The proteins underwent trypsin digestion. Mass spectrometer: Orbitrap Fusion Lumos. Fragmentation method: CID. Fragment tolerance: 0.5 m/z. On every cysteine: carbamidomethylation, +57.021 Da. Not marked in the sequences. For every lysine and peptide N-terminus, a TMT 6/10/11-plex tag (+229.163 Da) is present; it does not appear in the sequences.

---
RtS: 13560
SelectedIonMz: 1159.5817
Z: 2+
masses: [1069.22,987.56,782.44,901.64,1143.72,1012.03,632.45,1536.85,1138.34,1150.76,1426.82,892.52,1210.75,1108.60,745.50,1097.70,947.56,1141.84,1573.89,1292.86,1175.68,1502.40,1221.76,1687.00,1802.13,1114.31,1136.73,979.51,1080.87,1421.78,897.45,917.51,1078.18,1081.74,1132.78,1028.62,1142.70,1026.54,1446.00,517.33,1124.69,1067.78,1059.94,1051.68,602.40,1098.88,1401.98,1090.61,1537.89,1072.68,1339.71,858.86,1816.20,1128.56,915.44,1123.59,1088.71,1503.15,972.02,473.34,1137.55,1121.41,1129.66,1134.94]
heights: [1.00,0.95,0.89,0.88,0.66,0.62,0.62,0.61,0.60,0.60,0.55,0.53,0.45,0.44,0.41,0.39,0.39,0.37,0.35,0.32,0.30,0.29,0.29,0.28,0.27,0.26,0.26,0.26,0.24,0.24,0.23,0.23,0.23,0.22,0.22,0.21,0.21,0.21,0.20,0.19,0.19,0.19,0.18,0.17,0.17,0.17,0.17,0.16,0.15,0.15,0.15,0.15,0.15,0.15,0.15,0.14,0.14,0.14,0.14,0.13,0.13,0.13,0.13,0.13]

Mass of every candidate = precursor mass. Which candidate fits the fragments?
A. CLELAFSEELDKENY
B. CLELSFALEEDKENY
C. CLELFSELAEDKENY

C
Matched ions (b and y): 13 for A, 16 for B and 22 for C.

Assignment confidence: secure, 99%
Peak labels: y4 at 782.44, y5 at 897.45, y6 at 1026.54, y7 at 1097.70, y8 at 1210.75, y9 at 1339.71, y10 at 1426.82, y11 at 1573.89, y12 at 1687.00, b3 at 632.45, b4 at 745.50, b5 at 892.52, b6 at 979.51, b7 at 1108.60, b8 at 1221.76, b9 at 1292.86, b10 at 1421.78, b11 at 1536.85, b12 2+ at 947.56, b14 2+ at 1069.22, b7-H2O at 1090.61, p-H2O 2+ at 1150.76, y7 13C at 1098.88, b11 13C at 1537.89